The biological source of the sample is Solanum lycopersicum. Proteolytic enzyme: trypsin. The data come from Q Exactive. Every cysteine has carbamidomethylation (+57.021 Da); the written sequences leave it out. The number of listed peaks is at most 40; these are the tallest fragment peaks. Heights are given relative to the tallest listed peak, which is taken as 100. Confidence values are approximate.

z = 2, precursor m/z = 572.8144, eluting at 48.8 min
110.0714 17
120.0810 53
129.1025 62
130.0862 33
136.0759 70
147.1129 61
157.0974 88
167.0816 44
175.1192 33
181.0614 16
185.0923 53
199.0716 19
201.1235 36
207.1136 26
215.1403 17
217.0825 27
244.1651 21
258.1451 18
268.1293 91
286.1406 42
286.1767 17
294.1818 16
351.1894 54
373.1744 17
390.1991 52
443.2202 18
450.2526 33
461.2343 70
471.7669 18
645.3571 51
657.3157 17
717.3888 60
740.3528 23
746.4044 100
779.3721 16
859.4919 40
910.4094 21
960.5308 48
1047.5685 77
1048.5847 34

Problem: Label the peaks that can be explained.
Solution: {"129.10": "y1-H2O", "130.09": "y1-NH3", "147.11": "y1", "157.10": "a2", "167.08": "b2-H2O", "185.09": "b2", "215.14": "int(TL)", "258.15": "a3", "268.13": "b3-H2O", "286.14": "b3", "286.18": "int(LTA)", "373.17": "y3-NH3", "390.20": "y3", "443.22": "y4-H2O", "461.23": "y4", "471.77": "y9-H2O^2+", "645.36": "y6", "746.40": "y7", "859.49": "y8", "960.53": "y9", "1047.57": "y10"}

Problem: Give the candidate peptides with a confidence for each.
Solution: PSTLTALANEK
Confidence: 99%